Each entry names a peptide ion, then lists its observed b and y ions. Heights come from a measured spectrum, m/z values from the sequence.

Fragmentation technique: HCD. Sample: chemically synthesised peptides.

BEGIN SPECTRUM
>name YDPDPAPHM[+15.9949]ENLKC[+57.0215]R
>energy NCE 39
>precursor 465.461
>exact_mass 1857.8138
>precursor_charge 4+
m/z | Relative intensity | ion
----- | ----- | -----
175.119 | 37 | y(1)
279.098 | 37 | b(2)
288.668 | 3 | y(4)^2
335.150 | 47 | y(2)
345.689 | 4 | y(5)^2
400.859 | 24 | y(9)^3
410.211 | 3 | y(6)^2
424.538 | 3 | y(10)^3
456.889 | 3 | y(11)^3
463.245 | 41 | y(3)
483.728 | 15 | y(7)^2
552.258 | 82 | y(8)^2
576.329 | 21 | y(4)
600.784 | 100 | y(9)^2
636.303 | 15 | y(10)^2
684.829 | 14 | y(11)^2
690.372 | 40 | y(5)
819.414 | 64 | y(6)
966.450 | 40 | y(7)
1103.508 | 4 | y(8)
1200.561 | 4 | y(9)
END SPECTRUM

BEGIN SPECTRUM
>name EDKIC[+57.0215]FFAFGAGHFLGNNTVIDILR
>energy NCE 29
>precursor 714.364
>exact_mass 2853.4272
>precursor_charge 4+
m/z | Relative intensity | ion
----- | ----- | -----
175.119 | 8 | y(1)
245.077 | 2 | b(2)
288.203 | 2 | y(2)
315.203 | 9 | y(5)^2
364.737 | 2 | y(6)^2
373.172 | 3 | b(3)
401.287 | 12 | y(3)
470.715 | 4 | b(7)^2
486.256 | 4 | b(4)
506.234 | 4 | b(8)^2
516.314 | 33 | y(4)
615.332 | 2 | y(17)^3
629.398 | 100 | y(5)
709.663 | 17 | b(19)^3
728.466 | 36 | y(6)
756.420 | 3 | y(13)^2
793.355 | 5 | b(6)
820.449 | 7 | y(15)^2
829.514 | 5 | y(7)
848.960 | 5 | y(16)^2
870.914 | 4 | b(15)^2
899.424 | 6 | b(16)^2
922.494 | 8 | y(17)^2
956.446 | 13 | b(17)^2
958.013 | 6 | y(18)^2
1011.460 | 7 | b(8)
1013.467 | 9 | b(18)^2
1063.991 | 5 | b(19)^2
1113.526 | 4 | b(20)^2
END SPECTRUM

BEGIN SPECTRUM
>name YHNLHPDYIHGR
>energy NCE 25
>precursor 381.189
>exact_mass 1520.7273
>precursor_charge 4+
m/z | Relative intensity | ion
----- | ----- | -----
175.119 | 5 | y(1)
185.103 | 14 | y(3)^2
232.140 | 31 | y(2)
241.645 | 3 | y(4)^2
286.480 | 49 | y(7)^3
301.130 | 24 | b(2)
323.177 | 10 | y(5)^2
332.167 | 8 | y(8)^3
333.161 | 11 | b(5)^2
369.199 | 49 | y(3)
369.861 | 2 | y(9)^3
380.690 | 13 | y(6)^2
381.688 | 46 | b(6)^2
407.876 | 15 | y(10)^3
415.172 | 16 | b(3)
429.217 | 100 | y(7)^2
430.872 | 2 | b(10)^3
439.201 | 23 | b(7)^2
453.562 | 62 | y(11)^3
482.283 | 15 | y(4)
497.746 | 8 | y(8)^2
520.733 | 15 | b(8)^2
528.257 | 12 | b(4)
554.288 | 1 | y(9)^2
577.275 | 4 | b(9)^2
611.310 | 4 | y(10)^2
645.347 | 22 | y(5)
665.315 | 6 | b(5)
760.374 | 20 | y(6)
762.368 | 1 | b(6)
857.426 | 7 | y(7)
877.395 | 2 | b(7)
1040.458 | 1 | b(8)
END SPECTRUM

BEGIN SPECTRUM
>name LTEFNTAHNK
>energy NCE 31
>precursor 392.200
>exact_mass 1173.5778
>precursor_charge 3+
m/z | Relative intensity | ion
----- | ----- | -----
131.081 | 7 | y(2)^2
147.113 | 77 | y(1)
199.611 | 5 | y(3)^2
215.139 | 35 | b(2)
261.156 | 50 | y(2)
285.653 | 10 | y(5)^2
342.675 | 16 | y(6)^2
398.215 | 74 | y(3)
416.209 | 43 | y(7)^2
469.252 | 44 | y(4)
480.730 | 10 | y(8)^2
491.250 | 6 | b(4)
531.254 | 29 | y(9)^2
570.299 | 62 | y(5)
684.342 | 81 | y(6)
831.411 | 100 | y(7)
END SPECTRUM

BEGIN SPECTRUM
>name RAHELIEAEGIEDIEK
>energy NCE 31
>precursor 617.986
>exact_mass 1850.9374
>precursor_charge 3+
m/z | Relative intensity | ion
----- | ----- | -----
147.113 | 10 | y(1)
183.106 | 1 | b(3)^2
247.627 | 35 | b(4)^2
276.155 | 9 | y(2)
304.169 | 83 | b(5)^2
360.711 | 37 | b(6)^2
365.204 | 12 | b(3)
389.239 | 9 | y(3)
425.233 | 79 | b(7)^2
460.751 | 31 | b(8)^2
494.247 | 53 | b(4)
504.266 | 18 | y(4)
525.272 | 10 | b(9)^2
553.783 | 12 | b(10)^2
607.331 | 100 | b(5)
633.309 | 36 | y(5)
720.415 | 40 | b(6)
732.360 | 6 | b(13)^2
746.393 | 10 | y(6)
803.415 | 82 | y(7)
849.458 | 29 | b(7)
920.495 | 17 | b(8)
932.457 | 38 | y(8)
1003.494 | 48 | y(9)
1049.537 | 3 | b(9)
1106.559 | 8 | b(10)
1132.537 | 31 | y(10)
1245.621 | 8 | y(11)
END SPECTRUM